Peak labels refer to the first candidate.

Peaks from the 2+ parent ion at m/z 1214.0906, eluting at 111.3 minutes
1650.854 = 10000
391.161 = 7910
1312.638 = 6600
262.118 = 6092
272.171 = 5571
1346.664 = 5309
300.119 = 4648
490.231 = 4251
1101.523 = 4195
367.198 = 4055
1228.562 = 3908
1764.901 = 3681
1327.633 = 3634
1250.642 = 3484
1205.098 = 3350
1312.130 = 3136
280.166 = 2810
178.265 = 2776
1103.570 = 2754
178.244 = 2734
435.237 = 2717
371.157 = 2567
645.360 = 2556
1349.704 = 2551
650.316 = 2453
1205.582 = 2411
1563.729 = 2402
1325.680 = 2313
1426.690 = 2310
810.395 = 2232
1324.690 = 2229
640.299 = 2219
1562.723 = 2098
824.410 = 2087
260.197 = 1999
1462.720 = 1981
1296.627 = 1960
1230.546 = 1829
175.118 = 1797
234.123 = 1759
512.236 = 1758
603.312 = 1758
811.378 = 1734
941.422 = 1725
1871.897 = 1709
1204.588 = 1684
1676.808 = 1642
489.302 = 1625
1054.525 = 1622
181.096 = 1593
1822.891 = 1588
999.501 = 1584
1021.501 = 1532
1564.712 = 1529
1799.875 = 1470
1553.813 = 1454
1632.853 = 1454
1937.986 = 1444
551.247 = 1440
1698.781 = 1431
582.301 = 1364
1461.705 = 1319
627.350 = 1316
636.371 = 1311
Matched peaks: 260.197 is y2 +LK, 489.302 is y4 +TQ, 636.371 is y5 +F, 999.501 is y8 +EYA, 1324.690 is y11 +PID, 1564.712 is y13 +TD(al), 1937.986 is y16 +LFL, 262.118 is b2 +NF, 391.161 is b3 +E, 490.231 is b4 +V, 603.312 is b5 +L, 1296.627 is b11-NH3, 234.123 is a2, 1205.098 is precursor-H2O++, 1205.582 is precursor-NH3++
Best hit: NFEVLFLTDPIDEYAFTQLK, carrying an aluminium ion in place of three protons (+23.958 Da) at an undetermined site
P(correct): 90%

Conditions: Experimental condition: organism: Saccharomyces cerevisiae. The digestion used trypsin. The fragmentation method was HCD.